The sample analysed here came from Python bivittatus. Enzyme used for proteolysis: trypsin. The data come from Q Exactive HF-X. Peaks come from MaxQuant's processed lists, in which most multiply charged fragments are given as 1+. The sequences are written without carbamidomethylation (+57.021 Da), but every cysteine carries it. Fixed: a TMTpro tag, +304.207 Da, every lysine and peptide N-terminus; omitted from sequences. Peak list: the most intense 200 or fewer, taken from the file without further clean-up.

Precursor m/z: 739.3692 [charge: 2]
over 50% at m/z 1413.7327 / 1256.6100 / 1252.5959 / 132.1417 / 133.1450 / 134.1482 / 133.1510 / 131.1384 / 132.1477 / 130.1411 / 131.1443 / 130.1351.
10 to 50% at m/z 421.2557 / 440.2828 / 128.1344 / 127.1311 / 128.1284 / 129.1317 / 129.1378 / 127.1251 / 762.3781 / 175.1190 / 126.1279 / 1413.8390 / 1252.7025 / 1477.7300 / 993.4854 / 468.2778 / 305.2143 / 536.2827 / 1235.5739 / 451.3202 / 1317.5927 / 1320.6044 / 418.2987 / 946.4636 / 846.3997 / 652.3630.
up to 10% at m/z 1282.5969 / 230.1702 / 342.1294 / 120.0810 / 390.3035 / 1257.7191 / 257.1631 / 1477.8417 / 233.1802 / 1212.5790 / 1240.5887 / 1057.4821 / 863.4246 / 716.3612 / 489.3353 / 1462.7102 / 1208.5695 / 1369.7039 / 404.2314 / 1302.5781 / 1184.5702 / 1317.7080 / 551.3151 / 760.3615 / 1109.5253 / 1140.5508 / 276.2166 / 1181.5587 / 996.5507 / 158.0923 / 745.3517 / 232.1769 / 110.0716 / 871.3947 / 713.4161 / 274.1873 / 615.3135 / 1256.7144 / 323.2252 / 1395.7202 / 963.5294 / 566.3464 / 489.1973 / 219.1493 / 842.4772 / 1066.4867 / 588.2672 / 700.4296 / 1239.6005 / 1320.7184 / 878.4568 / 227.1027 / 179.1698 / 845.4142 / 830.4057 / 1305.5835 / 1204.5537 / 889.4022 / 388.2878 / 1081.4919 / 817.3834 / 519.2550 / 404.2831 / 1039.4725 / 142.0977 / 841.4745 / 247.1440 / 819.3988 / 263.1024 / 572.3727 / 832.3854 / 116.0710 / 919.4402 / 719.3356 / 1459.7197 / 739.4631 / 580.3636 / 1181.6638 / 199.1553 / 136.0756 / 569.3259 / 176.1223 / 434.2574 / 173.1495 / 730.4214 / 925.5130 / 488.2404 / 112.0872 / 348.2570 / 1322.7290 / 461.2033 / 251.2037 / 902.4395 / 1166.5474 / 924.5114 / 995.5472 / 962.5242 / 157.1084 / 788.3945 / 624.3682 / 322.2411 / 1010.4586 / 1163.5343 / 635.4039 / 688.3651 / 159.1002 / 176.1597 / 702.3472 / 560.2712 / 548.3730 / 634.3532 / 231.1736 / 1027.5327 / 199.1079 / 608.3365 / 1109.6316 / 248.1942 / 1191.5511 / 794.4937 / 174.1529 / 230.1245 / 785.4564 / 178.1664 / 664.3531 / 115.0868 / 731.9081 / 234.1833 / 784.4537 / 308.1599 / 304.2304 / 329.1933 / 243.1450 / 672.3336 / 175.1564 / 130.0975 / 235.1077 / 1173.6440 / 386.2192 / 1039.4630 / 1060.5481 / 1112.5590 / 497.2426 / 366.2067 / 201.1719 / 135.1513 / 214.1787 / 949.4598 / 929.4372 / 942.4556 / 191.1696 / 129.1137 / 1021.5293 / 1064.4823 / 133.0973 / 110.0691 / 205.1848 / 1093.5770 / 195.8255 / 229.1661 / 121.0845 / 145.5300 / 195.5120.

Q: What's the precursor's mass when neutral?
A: From (m/z − 1.00728) × 2 we get 1476.724 Da.

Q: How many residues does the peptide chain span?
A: Length: 9 residues.

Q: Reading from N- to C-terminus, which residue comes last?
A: It is arginine (R).

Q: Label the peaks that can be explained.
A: 112.0872 immonium R-NH3, 120.0810 immonium F, 121.0845 immonium F iso1, 126.1279 reporter ion, 127.1251 reporter ion, 127.1311 reporter ion, 128.1284 reporter ion, 128.1344 reporter ion, 129.1137 immonium R, 129.1317 reporter ion, 129.1378 reporter ion, 130.1351 reporter ion, 130.1411 reporter ion, 131.1384 reporter ion, 131.1443 reporter ion, 132.1417 reporter ion, 132.1477 reporter ion, 133.1450 reporter ion, 133.1510 reporter ion, 134.1482 reporter ion, 135.1513 reporter ion, 136.0756 immonium Y, 157.1084 y1-H2O, 158.0923 y1-NH3, 175.1190 y1, 176.1223 y1 iso1, 257.1631 y2-NH3, 274.1873 y2, 305.2143 cleaved tag, 342.1294 internal-PED, 404.2314 y3-NH3, 421.2557 y3, 440.2828 a1, 468.2778 b1, 489.1973 internal-PEDF, 519.2550 y4-NH3, 536.2827 y4, 551.3151 b2-CH4SO, 588.2672 internal-PEDFV, 615.3135 b2, 652.3630 b3-CH4SO, 688.3651 a3, 716.3612 b3, 745.3517 y6-NH3, 762.3781 y6, 845.4142 y7-H2O, 846.3997 y7-NH3, 863.4246 y7, 878.4568 b5-CH4SO, 942.4556 b5, 946.4636 y8-CH4SO, 993.4854 b6-CH4SO, 1010.4586 y8, 1039.4725 b6-H2O, 1057.4821 b6, 1140.5508 b7-CH4SO, 1204.5537 b7, 1477.7300 precursor

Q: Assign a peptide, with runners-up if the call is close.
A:
* YM[Oxidation]TPEDFVR, probability 99%

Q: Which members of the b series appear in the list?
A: b1, b2, b3, b5, b6 and b7.